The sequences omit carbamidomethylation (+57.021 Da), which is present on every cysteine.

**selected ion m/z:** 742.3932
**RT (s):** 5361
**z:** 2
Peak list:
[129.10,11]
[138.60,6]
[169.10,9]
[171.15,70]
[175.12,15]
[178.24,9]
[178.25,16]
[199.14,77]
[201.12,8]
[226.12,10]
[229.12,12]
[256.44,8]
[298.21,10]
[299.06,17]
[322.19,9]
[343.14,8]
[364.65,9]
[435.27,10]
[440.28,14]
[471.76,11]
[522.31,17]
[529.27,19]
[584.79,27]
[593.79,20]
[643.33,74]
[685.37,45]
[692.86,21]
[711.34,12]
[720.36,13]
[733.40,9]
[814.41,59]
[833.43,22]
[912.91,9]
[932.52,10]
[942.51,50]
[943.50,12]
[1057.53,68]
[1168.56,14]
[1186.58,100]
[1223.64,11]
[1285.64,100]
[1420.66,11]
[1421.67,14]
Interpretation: VVVEDKEYSIFR, confident
PTMs: none
Formula: C68H106N16O21
Calculated monoisotopic mass: 1482.7718 Da
Matched intensity: 79%
Bonds covered: 11 of 11
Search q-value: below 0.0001
Protein match: 10 kDa heat shock protein, mitochondrial (CELE_Y22D7AL.10, Q965Q1)
Location: 88-99
Observed mass: 1482.772 Da
Residues the ladder does not order: none
Assigned peaks: 171.15 = a2; 175.12 = y1; 199.14 = b2; 201.12 = int. SI; 229.12 = int. VE; 298.21 = b3; 322.19 = y2; 435.27 = y3; 471.76 = y7++; 522.31 = y4; 529.27 = y8++; 584.79 = y9-H2O++; 593.79 = y9++; 643.33 = y10++; 685.37 = y5; 692.86 = y11++; 733.40 = prec-H2O++; 814.41 = y6; 942.51 = y7; 1057.53 = y8; 1168.56 = y9-H2O; 1186.58 = y9; 1285.64 = y10

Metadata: The sample was obtained from Caenorhabditis elegans. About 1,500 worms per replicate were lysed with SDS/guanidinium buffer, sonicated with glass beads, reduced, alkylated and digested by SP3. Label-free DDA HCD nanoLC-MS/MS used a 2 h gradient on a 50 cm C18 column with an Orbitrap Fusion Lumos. Sample conditions: material: whole body; genotype: wild type; treatment: Escherichia coli OP50 (control); time: 12 h post L4 (young adult); medium: peptone-free medium plates. The protein sample was treated with trypsin for digestion. The measurements used Orbitrap Fusion Lumos as the mass spectrometer and HCD for fragmentation.